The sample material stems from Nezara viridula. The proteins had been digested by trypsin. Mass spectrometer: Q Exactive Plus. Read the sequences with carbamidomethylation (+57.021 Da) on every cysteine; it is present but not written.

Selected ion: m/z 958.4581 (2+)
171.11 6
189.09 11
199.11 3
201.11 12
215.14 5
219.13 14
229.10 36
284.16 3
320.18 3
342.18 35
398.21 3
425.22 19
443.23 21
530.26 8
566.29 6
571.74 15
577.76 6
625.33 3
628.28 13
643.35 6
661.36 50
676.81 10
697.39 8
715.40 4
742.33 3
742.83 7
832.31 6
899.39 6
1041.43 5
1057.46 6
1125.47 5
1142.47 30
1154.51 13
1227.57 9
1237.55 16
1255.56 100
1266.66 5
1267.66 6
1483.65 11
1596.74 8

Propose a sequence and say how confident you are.
#1 TPPSEHSYNEIPMLTSI, probability 99%

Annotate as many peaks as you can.
171.11: a2, 189.09: internal-TS, 199.11: b2, 201.11: internal-PM-28, 215.14: internal-LT, 219.13: y2, 229.10: internal-PM, 320.18: y3, 342.18: internal-IPM, 443.23: internal-PMLT, 530.26: internal-PMLTS, 571.74: b10(2+), 628.28: b11(2+), 643.35: y6-18, 661.36: y6, 676.81: b12(2+), 742.33: b13(2+), 899.39: b8, 1142.47: b10, 1227.57: a11, 1237.55: b11-18, 1255.56: b11, 1483.65: b13, 1596.74: b14

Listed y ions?
y2, y3 and y6.

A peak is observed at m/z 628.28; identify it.
m/z: 628.28 | Ion: b11(2+) | Description: the first 11 residues (TPPSEHSYNEI), charge 2+

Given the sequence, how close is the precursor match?
Against the calculated m/z of 958.4589, the error is -0.9 ppm.